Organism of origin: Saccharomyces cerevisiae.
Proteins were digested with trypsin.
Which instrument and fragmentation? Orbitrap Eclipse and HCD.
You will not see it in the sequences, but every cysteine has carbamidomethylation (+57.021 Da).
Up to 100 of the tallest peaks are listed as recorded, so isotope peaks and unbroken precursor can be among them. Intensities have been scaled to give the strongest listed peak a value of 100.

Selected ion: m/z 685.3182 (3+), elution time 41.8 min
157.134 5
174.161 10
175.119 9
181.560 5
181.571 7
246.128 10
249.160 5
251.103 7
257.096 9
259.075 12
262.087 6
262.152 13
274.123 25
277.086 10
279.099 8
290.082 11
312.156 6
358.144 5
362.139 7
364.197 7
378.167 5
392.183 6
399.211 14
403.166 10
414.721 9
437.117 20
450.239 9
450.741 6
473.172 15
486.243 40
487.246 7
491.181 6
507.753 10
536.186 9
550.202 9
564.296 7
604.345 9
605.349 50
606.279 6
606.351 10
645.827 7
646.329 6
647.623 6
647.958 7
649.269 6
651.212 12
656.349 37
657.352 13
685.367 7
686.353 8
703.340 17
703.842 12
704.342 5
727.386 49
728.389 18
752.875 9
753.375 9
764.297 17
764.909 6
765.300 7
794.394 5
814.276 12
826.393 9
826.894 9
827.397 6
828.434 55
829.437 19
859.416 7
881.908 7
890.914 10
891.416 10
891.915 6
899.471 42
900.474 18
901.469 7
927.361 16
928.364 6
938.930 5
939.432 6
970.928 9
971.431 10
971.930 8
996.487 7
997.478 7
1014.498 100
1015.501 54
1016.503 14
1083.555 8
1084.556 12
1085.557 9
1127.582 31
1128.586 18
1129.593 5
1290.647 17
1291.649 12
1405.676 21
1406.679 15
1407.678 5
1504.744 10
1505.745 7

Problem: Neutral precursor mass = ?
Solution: 2052.933 Da. Working: subtract the proton mass 1.00728 from the m/z, then multiply by 3.

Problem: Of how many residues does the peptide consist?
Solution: Number of residues: 17.

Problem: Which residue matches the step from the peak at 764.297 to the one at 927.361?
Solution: That is a gap of 163.064, so it matches tyrosine (Y) (residue mass 163.063).

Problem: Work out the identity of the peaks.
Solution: 1014.498 -> y9, 828.434 -> y7, 1015.501 -> y9 M+1, 727.386 -> y6, 899.471 -> y8, 486.243 -> y4, 656.349 -> y5, 1127.582 -> y10, 274.123 -> b2, 1405.676 -> y12, 437.117 -> internal-CEM(+15.99), 829.437 -> y7 M+1, 900.474 -> y8 M+1, 1128.586 -> y10 M+1, 728.389 -> y6 M+1, 764.297 -> b6, 1290.647 -> y11, 703.340 -> y12²⁺, 927.361 -> b7, 1406.679 -> y12 M+1, 399.211 -> y3, 1016.503 -> y9 M+2, 262.152 -> y2, 657.352 -> y5 M+1, 703.842 -> y12²⁺ M+1, 1291.649 -> y11 M+1, 259.075 -> internal-EM(+15.99)-H2O, 290.082 -> internal-CE, 277.086 -> internal-EM(+15.99), 507.753 -> y9²⁺, 890.914 -> y15²⁺, 246.128 -> a2, 403.166 -> b3, 891.416 -> y15²⁺ M+1, 1504.744 -> y13, 971.431 -> y16²⁺ M+1, 826.393 -> y14²⁺, 753.375 -> y13²⁺ M+1, 414.721 -> y7²⁺, 550.202 -> b4, 826.894 -> y14²⁺ M+1, 752.875 -> y13²⁺, 175.119 -> y1, 970.928 -> y16²⁺, 450.239 -> y8²⁺, 536.186 -> internal-CEM(+15.99)V, 279.099 -> internal-DY, 971.930 -> y16²⁺ M+2, 645.827 -> y11²⁺, 996.487 -> y9-H2O, 364.197 -> y6²⁺, 1505.745 -> y13 M+1, 564.296 -> y10²⁺, 647.958 -> y16³⁺ M+1, 251.103 -> internal-DY-CO, 362.139 -> internal-M(+15.99)VD, 487.246 -> y4 M+1, 997.478 -> y9-NH3, 765.300 -> b6 M+1, 881.908 -> y15-H2O²⁺, 901.469 -> y8 M+2, 928.364 -> b7 M+1, 262.087 -> internal-CE-CO, 646.329 -> y11²⁺ M+1, 392.183 -> internal-DYI, 649.269 -> b5, 647.623 -> y16³⁺, 827.397 -> y14²⁺ M+2, 891.915 -> y15²⁺ M+2, 491.181 -> internal-EM(+15.99)VD, 939.432 -> y16-CH4SO²⁺ M+1, 450.741 -> y8²⁺ M+1, 1129.593 -> y10 M+2, 1407.678 -> y12 M+2, 704.342 -> y12²⁺ M+2, 378.167 -> internal-VDY, 938.930 -> y16-CH4SO²⁺, 794.394 -> y14-CH4SO²⁺

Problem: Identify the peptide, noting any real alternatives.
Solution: ICEM(+15.99)VDYIDATAK(+42.01)SHSR (confident)